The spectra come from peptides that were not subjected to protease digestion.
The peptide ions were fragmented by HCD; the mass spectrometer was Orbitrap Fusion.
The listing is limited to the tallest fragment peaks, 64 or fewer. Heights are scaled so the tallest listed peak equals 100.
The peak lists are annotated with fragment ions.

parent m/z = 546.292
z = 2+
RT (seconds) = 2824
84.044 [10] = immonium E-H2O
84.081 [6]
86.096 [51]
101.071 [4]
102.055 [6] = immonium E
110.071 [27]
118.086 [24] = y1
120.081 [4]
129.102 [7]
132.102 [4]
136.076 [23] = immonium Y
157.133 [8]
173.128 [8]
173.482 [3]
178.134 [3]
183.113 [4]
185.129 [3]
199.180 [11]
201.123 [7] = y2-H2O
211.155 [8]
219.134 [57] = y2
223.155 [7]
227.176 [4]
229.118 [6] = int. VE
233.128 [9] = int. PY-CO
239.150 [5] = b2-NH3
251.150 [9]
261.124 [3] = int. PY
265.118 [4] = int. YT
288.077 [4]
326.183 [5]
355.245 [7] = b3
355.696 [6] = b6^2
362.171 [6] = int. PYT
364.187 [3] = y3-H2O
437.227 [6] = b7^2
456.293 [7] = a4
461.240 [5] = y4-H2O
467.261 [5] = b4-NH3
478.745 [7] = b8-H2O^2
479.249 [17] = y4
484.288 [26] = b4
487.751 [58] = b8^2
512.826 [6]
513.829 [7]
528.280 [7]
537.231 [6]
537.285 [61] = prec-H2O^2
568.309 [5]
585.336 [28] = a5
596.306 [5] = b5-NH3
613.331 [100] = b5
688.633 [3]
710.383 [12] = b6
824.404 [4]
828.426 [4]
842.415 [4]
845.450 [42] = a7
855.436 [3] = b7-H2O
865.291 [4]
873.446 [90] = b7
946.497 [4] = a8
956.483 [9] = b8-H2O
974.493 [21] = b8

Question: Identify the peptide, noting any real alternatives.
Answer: RVVEEPYTV
Probability: 99%

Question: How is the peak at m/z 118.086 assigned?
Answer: What appears at m/z 118.086 is y1, namely the last residue (V), charge 1+.

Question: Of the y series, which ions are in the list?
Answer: y1, y2 and y4.